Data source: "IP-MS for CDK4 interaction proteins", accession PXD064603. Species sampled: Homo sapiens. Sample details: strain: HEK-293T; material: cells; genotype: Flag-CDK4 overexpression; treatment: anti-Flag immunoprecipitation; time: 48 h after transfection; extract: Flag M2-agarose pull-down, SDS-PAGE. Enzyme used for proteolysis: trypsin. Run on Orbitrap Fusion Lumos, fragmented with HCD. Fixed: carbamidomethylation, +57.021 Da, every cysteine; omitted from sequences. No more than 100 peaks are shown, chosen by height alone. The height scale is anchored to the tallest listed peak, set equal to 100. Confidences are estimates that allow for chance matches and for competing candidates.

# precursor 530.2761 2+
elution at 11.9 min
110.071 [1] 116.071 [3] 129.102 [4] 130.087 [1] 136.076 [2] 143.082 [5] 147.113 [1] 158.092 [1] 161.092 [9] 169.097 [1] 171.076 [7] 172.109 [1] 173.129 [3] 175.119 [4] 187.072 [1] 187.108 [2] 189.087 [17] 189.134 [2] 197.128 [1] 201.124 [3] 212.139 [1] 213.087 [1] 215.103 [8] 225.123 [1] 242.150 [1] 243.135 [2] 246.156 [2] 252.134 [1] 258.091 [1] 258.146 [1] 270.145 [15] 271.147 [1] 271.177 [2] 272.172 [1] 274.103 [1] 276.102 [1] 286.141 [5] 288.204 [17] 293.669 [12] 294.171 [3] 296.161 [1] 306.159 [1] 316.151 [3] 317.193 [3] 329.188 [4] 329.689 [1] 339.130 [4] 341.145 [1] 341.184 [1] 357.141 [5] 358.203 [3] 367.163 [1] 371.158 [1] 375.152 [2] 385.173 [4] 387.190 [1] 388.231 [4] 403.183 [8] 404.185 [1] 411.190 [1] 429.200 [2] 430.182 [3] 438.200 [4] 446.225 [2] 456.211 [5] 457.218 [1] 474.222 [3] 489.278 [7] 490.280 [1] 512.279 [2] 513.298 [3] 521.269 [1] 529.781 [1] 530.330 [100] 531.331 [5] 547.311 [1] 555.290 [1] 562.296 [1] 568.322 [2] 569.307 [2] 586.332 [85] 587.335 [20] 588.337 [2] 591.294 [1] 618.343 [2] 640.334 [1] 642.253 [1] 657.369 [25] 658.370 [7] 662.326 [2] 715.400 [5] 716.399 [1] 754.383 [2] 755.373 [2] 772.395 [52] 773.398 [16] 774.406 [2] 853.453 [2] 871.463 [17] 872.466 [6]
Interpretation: KTEDPTVNR
Match confidence: 90%
Mods: none
Chemical formula: C43H74N14O17
Monoisotopic mass: 1058.5356 Da
Error: +1.9 ppm
Share of listed intensity explained: 27%
Bond coverage: 4 of 8
Protein match: Anosmin-1 (ANOS1, P23352)
Species: Homo sapiens
Stretches of unproven order: K1-D4, V7-N8
Ions assigned: 158.092 (y(1)-NH3), 175.119 (y(1)), 212.139 (b(2)-H2O), 286.141 (b(5)^2), 293.669 (y(5)^2), 294.171 (y(5)^2 M+1), 341.184 (b(3)-H2O), 388.231 (y(3)), 446.225 (a(4)), 456.211 (b(4)-H2O), 457.218 (b(4)-H2O M+1), 474.222 (b(4)), 489.278 (y(4)), 490.280 (y(4) M+1), 521.269 (precursor-H2O^2), 568.322 (y(5)-H2O), 569.307 (y(5)-NH3), 586.332 (y(5)), 587.335 (y(5) M+1), 588.337 (y(5) M+2)